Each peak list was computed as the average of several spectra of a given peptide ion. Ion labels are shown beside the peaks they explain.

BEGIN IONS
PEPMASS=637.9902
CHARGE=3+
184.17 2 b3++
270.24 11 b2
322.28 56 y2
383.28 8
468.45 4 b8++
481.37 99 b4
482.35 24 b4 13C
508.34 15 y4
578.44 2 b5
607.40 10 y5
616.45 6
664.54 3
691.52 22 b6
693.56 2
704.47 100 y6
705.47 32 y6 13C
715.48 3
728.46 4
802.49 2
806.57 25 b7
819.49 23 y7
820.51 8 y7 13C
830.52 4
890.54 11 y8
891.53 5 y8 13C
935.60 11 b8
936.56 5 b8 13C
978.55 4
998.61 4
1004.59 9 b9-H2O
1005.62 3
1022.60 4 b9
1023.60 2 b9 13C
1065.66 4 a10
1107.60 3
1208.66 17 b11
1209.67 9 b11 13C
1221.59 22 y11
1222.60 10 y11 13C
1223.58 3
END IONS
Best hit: RIPNPIDESADPVADFR
Confidence: 0.99
Other possibilities: nothing close
Matched intensity: 92%
Order taken from the database: R1-I2, A14-D15, F16-R17

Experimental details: Origin (species): Zea mays. Ion dissociation was performed by HCD. MS2 resolution: low (0.5 m/z tolerance).